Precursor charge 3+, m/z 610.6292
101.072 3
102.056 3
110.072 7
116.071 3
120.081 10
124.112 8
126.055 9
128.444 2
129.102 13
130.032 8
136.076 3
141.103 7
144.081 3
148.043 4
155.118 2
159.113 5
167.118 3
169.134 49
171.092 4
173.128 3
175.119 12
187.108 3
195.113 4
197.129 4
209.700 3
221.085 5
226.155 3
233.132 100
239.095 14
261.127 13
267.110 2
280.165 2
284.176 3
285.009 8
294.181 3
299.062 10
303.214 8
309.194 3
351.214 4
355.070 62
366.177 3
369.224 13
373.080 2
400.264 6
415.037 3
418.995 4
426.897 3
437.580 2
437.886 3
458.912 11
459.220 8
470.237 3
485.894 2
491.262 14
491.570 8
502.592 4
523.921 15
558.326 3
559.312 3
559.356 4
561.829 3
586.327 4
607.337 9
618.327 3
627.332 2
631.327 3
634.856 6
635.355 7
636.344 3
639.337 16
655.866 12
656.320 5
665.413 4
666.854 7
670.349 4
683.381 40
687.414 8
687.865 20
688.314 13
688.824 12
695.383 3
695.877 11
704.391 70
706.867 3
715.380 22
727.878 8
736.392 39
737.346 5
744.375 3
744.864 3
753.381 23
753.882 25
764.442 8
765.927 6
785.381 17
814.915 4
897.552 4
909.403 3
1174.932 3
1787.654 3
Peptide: unassigned
Measured neutral mass: 1828.866 Da

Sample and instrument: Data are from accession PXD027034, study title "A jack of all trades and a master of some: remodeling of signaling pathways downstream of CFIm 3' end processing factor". The biological source of the sample is Homo sapiens. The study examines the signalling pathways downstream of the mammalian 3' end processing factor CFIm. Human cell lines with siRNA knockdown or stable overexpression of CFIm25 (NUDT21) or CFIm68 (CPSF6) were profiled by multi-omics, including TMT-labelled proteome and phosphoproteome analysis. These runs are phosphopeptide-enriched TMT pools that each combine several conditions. Spectra from Q Exactive HF.